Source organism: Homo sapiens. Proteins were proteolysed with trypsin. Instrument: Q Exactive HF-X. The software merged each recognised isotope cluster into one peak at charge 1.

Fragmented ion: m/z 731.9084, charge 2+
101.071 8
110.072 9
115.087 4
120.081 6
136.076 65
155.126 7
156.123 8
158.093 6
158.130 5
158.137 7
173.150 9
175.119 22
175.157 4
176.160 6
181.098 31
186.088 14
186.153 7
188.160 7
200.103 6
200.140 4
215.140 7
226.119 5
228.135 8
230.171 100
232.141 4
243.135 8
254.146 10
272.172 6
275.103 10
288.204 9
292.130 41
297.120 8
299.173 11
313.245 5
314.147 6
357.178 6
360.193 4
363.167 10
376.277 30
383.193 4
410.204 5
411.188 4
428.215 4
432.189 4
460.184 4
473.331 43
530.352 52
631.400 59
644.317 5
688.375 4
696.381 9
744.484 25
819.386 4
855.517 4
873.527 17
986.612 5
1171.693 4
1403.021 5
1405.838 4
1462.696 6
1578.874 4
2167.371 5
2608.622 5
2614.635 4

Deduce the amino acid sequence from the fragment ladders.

From precursor m/z 731.9084 and charge 2+, the neutral mass comes to 1461.802 Da.

Beginning at water plus a proton (19.018), read the y ions from the C-terminus:
y1 376.277: +357.259 = K(+229.16)
y2 473.331: +97.054 = P
y3 530.352: +57.021 = G
y4 631.400: +101.048 = T
y5 744.484: +113.084 = L/I
y6 873.527: +129.043 = E
y7 986.612: +113.085 = L/I
y9 1171.693: +185.081 = a mass that would fit A + N, or G + Q
Taking the last y ion from MH+ leaves 291.12 = a mass that would fit Q + Y

The b series goes from the N-terminus, and its starting value is a proton (1.007):
b2 292.130: +291.123 = a mass that would fit Q + Y
b3 363.167: +71.037 = A

b 363.167 plus y 986.612 differs from the neutral mass plus two protons by 114.04 = N

Result: [291.123]ANLELTGPK[+229.1629], incomplete where a mass is shown. Leu and Ile weigh the same, so both are written L.

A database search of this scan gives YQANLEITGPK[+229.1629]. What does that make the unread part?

291.123 = YQ (calculated 291.122)
The whole peptide comes to 1461.803 Da, against 1461.802 measured.

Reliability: 0.99
Interpreted peaks: 101.071 Q immonium | 136.076 Y immonium | 158.093 internal-AN-CO | 186.088 internal-AN | 200.103 internal-QA | 200.140 internal-NL-CO | 215.140 internal-IT | 228.135 internal-NL | 230.171 intact tag | 243.135 internal-LE | 275.103 b2-NH3 | 292.130 b2 | 299.173 internal-ANL | 314.147 internal-QAN | 357.178 internal-NLE | 363.167 b3 | 376.277 y1 | 428.215 internal-ANLE | 460.184 b4-NH3 | 473.331 y2 | 530.352 y3 | 631.400 y4 | 744.484 y5 | 855.517 y6-H2O | 873.527 y6 | 986.612 y7 | 1171.693 y9